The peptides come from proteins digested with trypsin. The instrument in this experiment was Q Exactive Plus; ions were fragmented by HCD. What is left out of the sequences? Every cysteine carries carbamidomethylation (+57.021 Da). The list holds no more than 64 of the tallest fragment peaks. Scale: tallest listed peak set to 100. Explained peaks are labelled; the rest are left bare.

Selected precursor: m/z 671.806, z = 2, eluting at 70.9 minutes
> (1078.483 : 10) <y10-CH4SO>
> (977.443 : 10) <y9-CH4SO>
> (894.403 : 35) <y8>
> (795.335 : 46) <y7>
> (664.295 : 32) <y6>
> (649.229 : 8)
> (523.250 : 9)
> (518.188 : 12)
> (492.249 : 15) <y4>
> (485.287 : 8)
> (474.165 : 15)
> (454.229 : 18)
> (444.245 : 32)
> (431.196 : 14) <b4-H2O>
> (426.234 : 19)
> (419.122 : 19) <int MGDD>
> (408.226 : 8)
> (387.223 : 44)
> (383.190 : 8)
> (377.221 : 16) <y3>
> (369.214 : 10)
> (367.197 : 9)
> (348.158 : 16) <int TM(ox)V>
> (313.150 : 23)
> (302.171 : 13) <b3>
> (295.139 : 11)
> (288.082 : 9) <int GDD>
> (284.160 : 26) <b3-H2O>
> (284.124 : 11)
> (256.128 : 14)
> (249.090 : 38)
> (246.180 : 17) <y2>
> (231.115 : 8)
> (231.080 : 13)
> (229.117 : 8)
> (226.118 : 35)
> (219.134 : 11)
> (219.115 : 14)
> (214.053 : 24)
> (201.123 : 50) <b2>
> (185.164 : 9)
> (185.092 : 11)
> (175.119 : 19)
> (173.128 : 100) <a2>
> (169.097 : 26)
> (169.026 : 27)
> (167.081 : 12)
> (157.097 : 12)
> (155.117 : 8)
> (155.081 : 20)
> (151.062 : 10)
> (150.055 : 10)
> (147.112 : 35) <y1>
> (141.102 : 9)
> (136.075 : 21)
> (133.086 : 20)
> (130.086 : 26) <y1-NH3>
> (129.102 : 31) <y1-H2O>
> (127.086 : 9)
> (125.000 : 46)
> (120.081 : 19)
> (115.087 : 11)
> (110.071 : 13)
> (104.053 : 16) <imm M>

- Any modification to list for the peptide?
  Yes, as follows: oxidation on M4.

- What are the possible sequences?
  * SLTM(ox)VMGDDMVK: 0.99

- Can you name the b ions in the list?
  b2 and b3.

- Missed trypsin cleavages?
  Missed cleavages: none.

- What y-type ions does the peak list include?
  y1, y2, y3, y4, y6, y7 and y8.

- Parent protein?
  Glyceraldehyde-3-phosphate dehydrogenase GAPA1, chloroplastic (GAPA1, P25856), residues 358 to 369 (other genes whose proteins hold it: 8).